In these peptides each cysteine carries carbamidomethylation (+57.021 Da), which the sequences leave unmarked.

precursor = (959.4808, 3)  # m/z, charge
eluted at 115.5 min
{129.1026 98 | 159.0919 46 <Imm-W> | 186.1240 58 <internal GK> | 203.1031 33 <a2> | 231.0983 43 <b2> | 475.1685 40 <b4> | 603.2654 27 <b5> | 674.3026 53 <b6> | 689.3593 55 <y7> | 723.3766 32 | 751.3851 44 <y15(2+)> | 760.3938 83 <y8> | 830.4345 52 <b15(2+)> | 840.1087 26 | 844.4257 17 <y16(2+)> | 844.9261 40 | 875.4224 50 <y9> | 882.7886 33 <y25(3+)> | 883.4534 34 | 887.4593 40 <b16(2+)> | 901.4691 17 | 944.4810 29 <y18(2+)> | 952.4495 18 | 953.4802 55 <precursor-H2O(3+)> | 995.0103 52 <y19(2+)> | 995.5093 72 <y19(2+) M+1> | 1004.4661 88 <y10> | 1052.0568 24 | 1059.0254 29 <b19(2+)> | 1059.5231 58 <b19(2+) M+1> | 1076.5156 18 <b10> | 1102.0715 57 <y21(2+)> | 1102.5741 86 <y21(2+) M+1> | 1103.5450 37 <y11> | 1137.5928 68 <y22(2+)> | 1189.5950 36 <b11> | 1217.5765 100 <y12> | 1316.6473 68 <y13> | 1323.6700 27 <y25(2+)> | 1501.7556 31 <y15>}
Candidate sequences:
1. TEEDKATITSLWGKVNVEDAGGETLGR	almost certain
Mods: none
Formula: C122H198N34O46
Precursor mass error: +0.2 ppm
Neutral mass: 2875.421 Da
Order not shown by the fragments: T1-E2, E3-D4, T7-I8, G13-K14, G21-R27

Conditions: The specimen is from Homo sapiens. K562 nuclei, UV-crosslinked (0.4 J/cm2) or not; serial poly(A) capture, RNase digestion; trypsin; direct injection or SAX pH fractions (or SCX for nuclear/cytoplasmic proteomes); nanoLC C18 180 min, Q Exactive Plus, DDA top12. Conditions of this sample: strain: K562; material: cytoplasmic fraction; extract: total protein; method: nanoLC-MS/MS Q Exactive Plus, data-dependent. The fragments were produced by HCD.